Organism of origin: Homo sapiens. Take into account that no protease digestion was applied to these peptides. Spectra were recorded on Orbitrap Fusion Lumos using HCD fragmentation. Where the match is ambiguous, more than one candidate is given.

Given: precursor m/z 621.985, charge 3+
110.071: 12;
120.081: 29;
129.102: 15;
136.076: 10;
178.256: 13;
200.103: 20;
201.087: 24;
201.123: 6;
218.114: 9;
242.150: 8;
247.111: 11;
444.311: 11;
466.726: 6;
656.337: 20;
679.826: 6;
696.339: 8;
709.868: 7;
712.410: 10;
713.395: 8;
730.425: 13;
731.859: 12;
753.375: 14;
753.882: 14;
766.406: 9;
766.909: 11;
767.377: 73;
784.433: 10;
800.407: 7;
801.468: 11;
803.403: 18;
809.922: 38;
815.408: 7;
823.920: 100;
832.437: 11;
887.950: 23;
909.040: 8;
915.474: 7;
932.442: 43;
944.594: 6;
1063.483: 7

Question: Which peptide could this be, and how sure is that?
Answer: DGVREVFEMATRAALQA
How sure: almost certain, 99%

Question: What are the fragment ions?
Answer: {"imm. F": 120.081, "y2-H2O": 200.103, "y2-NH3": 201.087, "y2": 218.114, "internal-LQ": 242.150, "b8^2": 466.726, "b6": 656.337, "b12^2": 696.339, "y7-H2O": 712.410, "y7-NH3": 713.395, "y7": 730.425, "b13^2": 731.859, "b14^2": 767.377, "y8-NH3": 784.433, "b7": 803.403, "b15-NH3^2": 815.408, "b15^2": 823.920, "b16^2": 887.950, "y9-NH3": 915.474, "b8": 932.442, "b9": 1063.483}

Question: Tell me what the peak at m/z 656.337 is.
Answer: The signal at m/z 656.337 corresponds to b6, namely the first 6 residues (DGVREV), charge 1+.

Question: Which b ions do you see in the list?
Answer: b6, b7, b8, b9, b12, b13, b14, b15 and b16.

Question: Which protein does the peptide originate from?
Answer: Transforming protein RhoA (RHOA, P61586), residues 165 to 181.